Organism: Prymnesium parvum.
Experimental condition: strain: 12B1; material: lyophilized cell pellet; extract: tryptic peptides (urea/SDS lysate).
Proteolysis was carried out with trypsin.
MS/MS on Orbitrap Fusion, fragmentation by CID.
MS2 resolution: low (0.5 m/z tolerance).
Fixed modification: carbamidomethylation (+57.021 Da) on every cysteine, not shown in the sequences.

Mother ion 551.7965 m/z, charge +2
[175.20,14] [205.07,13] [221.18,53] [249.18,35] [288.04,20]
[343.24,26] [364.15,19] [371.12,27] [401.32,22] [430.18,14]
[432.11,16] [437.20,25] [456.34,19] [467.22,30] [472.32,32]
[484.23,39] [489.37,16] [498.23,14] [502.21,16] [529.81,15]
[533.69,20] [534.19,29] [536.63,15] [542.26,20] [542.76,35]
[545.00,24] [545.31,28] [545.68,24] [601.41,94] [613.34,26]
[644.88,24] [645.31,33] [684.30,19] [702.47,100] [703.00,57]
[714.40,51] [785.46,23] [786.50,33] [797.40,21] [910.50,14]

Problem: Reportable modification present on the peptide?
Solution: No reportable modification.

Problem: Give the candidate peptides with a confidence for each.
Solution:
#1 EMGAIEALLR (confident)

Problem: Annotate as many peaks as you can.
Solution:
mz,ion
175.20,y(1)
371.12,b(4)-H2O
401.32,y(3)
472.32,y(4)
484.23,b(5)-H2O
502.21,b(5)
542.76,precursor-H2O(2+)
601.41,y(5)
613.34,b(6)-H2O
684.30,b(7)-H2O
702.47,b(7)
714.40,y(6)
785.46,y(7)
797.40,b(8)-H2O
910.50,b(9)-H2O

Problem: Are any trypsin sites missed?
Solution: None present.

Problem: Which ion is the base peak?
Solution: Ion b(7) is the peak at m/z 702.47: the first 7 residues (EMGAIEA), charge 1+.

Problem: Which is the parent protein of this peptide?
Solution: Armadillo repeat-containing protein 8 (AB1Y20_017624, A0AB34JKS0), residues 367 to 376.